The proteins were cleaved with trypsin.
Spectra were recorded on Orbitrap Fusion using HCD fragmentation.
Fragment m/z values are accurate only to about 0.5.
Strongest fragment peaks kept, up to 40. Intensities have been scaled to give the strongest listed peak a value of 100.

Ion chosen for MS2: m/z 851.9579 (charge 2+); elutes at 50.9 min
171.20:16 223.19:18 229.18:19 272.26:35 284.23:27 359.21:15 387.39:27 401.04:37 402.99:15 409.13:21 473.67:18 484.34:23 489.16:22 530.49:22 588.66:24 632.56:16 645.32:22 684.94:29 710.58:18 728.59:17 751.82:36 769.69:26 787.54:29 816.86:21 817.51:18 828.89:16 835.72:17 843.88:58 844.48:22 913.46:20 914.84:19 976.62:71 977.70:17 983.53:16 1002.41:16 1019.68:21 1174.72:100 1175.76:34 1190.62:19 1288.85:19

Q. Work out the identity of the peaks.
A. y2 +PR (272.26); y9 (976.62); y9(2+) (489.16); y11 +PT (1174.72); y12 +N (1288.85); b2 +IG (171.20); b3 +L (284.23); y10-H2O(2+) (530.49); a4 (387.39); y13(2+) or b7-NH3 (710.58); p-NH3(2+) (843.88); y9 13C (977.70); y11 13C (1175.76)

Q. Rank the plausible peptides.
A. IGLMNPTPQSALAHPR
Certainty: almost certain

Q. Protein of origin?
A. Putative phytoene synthase (TK0001_4083, A0A2N9ATM4), residues 191 to 206 (other genes whose proteins hold it: 1).

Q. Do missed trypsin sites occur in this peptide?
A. No site was missed.